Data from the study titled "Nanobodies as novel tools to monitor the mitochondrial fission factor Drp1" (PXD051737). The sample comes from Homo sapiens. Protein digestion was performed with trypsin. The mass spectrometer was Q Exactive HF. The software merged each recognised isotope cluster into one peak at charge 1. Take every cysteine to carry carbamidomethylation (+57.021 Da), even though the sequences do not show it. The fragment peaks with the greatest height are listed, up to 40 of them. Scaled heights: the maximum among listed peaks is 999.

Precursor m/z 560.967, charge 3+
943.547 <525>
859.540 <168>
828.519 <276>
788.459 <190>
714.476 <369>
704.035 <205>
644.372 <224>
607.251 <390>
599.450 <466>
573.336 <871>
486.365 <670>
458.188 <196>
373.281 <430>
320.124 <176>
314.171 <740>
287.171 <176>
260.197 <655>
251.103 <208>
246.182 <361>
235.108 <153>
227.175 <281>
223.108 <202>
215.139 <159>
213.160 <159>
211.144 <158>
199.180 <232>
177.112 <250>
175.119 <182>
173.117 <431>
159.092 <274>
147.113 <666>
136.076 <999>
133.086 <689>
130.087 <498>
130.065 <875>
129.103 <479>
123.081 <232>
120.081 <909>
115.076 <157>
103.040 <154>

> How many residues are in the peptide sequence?
Residues: 14.

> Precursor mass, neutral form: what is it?
From (m/z − 1.00728) × 3 we get 1679.879 Da.

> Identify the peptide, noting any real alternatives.
* YSSWTLDNDILLIK, secure, 99%

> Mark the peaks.
mz,ion
129.10,y1-H2O
130.09,y1-NH3
136.08,Imm-Y
147.11,y1
159.09,Imm-W
199.18,internal IL-CO
215.14,internal TL
223.11,a2
227.18,internal IL
251.10,b2
260.20,y2
320.12,b3-H2O
373.28,y3
458.19,internal LDND
486.37,y4
599.45,y5
607.25,b5-H2O
714.48,y6
828.52,y7
943.55,y8

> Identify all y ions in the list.
y1, y2, y3, y4, y5, y6, y7 and y8.